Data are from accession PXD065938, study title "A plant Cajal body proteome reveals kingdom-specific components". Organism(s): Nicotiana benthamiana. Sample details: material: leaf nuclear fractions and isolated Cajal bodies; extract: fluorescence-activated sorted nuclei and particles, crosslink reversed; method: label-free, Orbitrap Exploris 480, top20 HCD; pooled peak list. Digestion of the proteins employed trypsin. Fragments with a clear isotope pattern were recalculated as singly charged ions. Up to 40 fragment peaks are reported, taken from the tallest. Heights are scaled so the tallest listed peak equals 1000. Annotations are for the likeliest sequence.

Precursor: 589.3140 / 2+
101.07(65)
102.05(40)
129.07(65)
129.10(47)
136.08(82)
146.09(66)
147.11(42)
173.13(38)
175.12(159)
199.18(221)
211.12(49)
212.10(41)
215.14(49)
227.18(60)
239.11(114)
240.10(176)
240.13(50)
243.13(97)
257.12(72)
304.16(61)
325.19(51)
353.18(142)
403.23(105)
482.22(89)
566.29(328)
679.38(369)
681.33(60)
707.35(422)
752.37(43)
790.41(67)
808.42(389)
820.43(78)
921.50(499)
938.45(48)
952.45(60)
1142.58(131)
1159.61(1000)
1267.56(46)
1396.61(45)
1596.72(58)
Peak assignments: y1 = 175.12, y2 = 304.16, y3 = 403.23, y4 = 566.29, y5 = 679.38, y6 = 808.42, y7 = 921.50, b2 = 257.12, y6-H2O = 790.41, b2-H2O = 239.11, b2-NH3 = 240.10, b3-NH3 = 353.18, b4-NH3 = 482.22, a1 = 101.07, internal LE-CO = 215.14, internal LE = 243.13, immonium E = 102.05, immonium Y = 136.08
Assignment: QQLELYVER
Probability: 0.99
Other contenders: none in contention
PTMs: none | Molecular formula: C52H84N14O17 | Calculated monoisotopic mass: 1176.6139 Da | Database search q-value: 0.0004 | Residues whose order the peaks leave open: none